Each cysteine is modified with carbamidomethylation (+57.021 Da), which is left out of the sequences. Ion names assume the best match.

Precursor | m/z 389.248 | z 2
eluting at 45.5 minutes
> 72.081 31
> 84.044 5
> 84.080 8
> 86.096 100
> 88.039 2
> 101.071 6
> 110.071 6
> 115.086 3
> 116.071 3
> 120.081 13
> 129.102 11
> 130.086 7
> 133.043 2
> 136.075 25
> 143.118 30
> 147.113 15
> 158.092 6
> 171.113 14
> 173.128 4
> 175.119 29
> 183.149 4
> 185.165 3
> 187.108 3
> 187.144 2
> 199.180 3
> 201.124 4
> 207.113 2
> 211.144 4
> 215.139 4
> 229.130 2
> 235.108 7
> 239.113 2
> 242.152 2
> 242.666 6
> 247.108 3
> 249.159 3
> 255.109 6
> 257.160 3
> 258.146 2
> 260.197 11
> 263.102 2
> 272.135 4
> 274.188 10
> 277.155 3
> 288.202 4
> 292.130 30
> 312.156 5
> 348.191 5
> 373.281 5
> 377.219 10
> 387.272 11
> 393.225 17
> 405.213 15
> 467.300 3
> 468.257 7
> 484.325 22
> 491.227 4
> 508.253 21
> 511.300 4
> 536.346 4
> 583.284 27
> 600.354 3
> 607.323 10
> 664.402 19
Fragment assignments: 84.080 = imm. K-NH3; 86.096 = imm. L/I; 129.102 = y1-H2O+; 130.086 = y1-NH3+; 136.075 = imm. Y; 143.118 = a2+; 147.113 = y1+; 171.113 = b2+; 242.152 = b3+; 260.197 = y2+; 292.130 = internal-GAY; 348.191 = internal-AYL; 373.281 = y3+; 377.219 = a4+; 405.213 = b4+; 536.346 = y4+; 664.402 = y6+
Leading candidate: LGAYLIK
Chance of being right: 99%
Alternatives: none in contention
Molecular formula: C38H64N8O9; Monoisotopic mass: 776.4796 Da; Matched intensity: 48%; Cleavages seen: 6 of 6; Protein: PHD-finger domain-containing protein (TGME49_291000, S8G8J4); Position in protein: 448-454; Neutral mass: 776.481 Da; Order taken from the database: none

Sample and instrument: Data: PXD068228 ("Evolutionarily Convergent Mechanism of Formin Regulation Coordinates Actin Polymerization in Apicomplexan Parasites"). Material from Toxoplasma gondii ME49 was analysed. Sample details: strain: ME49; extract: in-gel tryptic digest. Enzyme: trypsin. The instrument used was Orbitrap Eclipse.